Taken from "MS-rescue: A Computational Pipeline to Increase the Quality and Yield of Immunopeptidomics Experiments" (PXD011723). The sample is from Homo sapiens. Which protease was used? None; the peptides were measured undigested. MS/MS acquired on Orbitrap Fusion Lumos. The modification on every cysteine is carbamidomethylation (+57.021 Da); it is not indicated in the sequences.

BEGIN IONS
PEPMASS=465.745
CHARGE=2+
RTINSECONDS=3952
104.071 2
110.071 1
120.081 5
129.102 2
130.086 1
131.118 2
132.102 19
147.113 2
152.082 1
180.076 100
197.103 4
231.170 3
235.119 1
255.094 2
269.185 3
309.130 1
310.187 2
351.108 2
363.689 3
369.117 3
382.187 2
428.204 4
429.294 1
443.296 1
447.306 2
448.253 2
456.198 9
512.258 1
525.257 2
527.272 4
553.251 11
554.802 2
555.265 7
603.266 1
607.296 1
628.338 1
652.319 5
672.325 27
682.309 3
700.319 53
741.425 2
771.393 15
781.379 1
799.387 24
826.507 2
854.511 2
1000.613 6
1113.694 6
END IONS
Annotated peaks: {"132.10": "y_1", "231.17": "y_2", "382.19": "b_3", "553.25": "b_6", "700.32": "b_7", "799.39": "b_8", "682.31": "b_7-H2O", "781.38": "b_8-H2O", "525.26": "a_6", "672.33": "a_7", "771.39": "a_8", "309.13": "HGGG internal", "110.07": "imm(H)", "120.08": "imm(F)"}
Shortlist:
- FPHGGGFVL (confidence 0.99)
Mods: none
Chemical formula: C46H63N11O10
Calculated monoisotopic mass: 929.4759 Da
Explained intensity: 47%
Bonds covered: 4 of 8
Species: Homo sapiens
Order not fixed by the main ion series: F1-H3